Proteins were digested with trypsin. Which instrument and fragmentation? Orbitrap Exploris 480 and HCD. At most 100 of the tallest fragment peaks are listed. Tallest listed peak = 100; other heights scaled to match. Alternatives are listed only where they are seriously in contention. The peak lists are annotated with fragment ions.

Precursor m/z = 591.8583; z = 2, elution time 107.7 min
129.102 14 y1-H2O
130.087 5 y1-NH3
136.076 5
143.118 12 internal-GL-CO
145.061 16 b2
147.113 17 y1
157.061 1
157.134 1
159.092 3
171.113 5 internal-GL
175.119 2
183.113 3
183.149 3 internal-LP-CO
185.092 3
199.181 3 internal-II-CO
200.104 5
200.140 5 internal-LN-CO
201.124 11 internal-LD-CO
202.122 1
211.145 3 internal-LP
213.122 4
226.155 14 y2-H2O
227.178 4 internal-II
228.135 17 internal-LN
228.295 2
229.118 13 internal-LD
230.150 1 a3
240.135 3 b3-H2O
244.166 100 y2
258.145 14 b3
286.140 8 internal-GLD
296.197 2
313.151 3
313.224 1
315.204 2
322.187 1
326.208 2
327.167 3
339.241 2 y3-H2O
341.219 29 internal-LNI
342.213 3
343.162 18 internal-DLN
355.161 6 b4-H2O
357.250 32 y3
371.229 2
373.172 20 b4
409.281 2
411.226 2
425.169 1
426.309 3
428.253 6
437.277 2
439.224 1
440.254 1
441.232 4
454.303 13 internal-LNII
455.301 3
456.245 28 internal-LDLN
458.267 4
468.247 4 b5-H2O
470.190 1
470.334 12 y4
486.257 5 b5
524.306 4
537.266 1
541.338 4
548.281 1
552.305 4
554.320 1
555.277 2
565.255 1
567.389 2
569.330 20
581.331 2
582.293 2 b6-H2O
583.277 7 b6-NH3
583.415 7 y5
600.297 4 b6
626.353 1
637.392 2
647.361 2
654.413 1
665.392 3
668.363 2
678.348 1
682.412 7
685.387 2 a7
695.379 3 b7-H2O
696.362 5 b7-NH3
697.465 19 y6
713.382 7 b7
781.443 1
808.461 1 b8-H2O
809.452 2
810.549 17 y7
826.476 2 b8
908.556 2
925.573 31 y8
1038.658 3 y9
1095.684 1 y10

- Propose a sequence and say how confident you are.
  SGLDLNIILPK
Assignment confidence: very strong
Lower-ranked matches: none in contention

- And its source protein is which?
  Chymotrypsin inhibitor CI-8A (Q967V9), residues 298 to 308.

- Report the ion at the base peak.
  The peak at m/z 244.166 is the ion y2, which here means the last 2 residues (PK), charge 1+.

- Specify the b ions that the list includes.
  b2, b3, b4, b5, b6, b7 and b8.